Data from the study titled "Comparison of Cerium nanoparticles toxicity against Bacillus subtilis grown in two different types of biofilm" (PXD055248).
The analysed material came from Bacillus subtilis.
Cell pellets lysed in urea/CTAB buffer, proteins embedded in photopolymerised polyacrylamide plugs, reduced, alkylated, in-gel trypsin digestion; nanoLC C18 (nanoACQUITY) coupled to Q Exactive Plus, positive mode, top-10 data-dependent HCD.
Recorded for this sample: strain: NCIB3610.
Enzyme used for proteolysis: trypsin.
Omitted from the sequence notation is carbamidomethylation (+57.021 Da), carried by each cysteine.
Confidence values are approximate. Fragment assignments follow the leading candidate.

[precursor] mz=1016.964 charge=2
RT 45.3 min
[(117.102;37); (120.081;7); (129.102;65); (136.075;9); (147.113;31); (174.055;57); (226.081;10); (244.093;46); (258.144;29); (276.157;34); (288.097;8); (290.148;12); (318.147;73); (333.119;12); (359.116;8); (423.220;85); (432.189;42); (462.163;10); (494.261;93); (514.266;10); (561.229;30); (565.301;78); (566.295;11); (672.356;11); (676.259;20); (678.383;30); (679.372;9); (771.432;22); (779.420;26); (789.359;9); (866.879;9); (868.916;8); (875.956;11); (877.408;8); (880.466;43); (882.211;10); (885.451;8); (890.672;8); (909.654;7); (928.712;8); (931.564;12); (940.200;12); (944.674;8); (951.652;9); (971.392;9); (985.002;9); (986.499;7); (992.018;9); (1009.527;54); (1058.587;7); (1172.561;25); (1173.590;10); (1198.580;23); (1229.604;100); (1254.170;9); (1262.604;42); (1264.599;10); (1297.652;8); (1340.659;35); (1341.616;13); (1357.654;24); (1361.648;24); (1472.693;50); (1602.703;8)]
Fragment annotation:
147.113 → y1+
276.157 → y2+
423.220 → y3+
494.261 → y4+
565.301 → y5+
678.383 → y6+
779.420 → y7+
880.466 → y8+
1009.527 → y9+
1172.561 → y10+
1229.604 → y11+
1357.654 → y12+
1472.693 → y13+
318.147 → b2+
432.189 → b3+
561.229 → b4+
676.259 → b5+
129.102 → y1-H2O+
258.144 → y2-H2O+
1340.659 → y12-NH3+
290.148 → a2+
226.081 → internal-NE-H2O
244.093 → internal-NE
333.119 → internal-W[+31.9898]N
462.163 → internal-W[+31.9898]NE
120.081 → imm. F
136.075 → imm. Y
Suggested sequence: VW[+31.9898]NEDQGYETTLAAFEK, 0.90
Modified residues: dioxidation on W2
Theoretical neutral mass: 2031.9062 Da
Bonds covered: 15 of 16
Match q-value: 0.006